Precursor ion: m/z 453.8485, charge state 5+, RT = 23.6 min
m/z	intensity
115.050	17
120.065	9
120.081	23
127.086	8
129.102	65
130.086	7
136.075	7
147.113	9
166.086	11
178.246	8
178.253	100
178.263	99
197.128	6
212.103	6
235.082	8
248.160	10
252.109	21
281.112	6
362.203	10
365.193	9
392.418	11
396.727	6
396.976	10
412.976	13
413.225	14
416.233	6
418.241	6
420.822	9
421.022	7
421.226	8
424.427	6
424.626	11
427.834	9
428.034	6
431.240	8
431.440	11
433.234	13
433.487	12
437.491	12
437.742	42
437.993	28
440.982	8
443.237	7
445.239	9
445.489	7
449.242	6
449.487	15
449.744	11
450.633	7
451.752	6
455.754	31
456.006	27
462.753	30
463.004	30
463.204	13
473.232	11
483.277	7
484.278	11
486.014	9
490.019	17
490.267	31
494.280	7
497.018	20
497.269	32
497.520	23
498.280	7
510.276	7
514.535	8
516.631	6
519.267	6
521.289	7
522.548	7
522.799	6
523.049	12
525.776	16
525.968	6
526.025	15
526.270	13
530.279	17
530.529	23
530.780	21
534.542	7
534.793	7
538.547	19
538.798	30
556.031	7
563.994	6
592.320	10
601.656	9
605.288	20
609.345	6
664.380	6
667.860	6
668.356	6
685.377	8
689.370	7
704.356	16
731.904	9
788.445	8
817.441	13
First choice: GGPNNHLLKNM(ox)KKIVDQNTK [0.90]
Mods: oxidation on M11; Monoisotopic mass: 2264.2059 Da; Mass error: +0.1 ppm; Explained intensity: 19%; Cleavages seen: 13 of 19; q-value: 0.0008; Observed mass: 2264.206 Da
Peaks accounted for:
- y1, 147.113
- y2, 248.160
- y3, 362.203
- y4, 490.267
- y5, 605.288
- y6, 704.356
- y7, 817.441
- y11^2+, 667.860
- y12^2+, 731.904
- y13^2+, 788.445
- y13^3+, 525.968
- y15^3+, 609.345
- y17^3+, 685.377
- b2, 115.050
- b3, 212.103
- b14^3+, 521.289
- y1-H2O, 129.102
- y1-NH3, 130.086
- y4-NH3, 473.232
- y11^2+ iso1, 668.356

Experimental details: The sample originates from Homo sapiens. Experimental condition: material: brain tumor tissue; clinical group: medulloblastoma; extract: HLA class II immunoprecipitation (Tü39 and L243). The workflow contained no protease digestion step. The mass spectrometer used was Orbitrap Fusion Lumos, with HCD as the fragmentation method.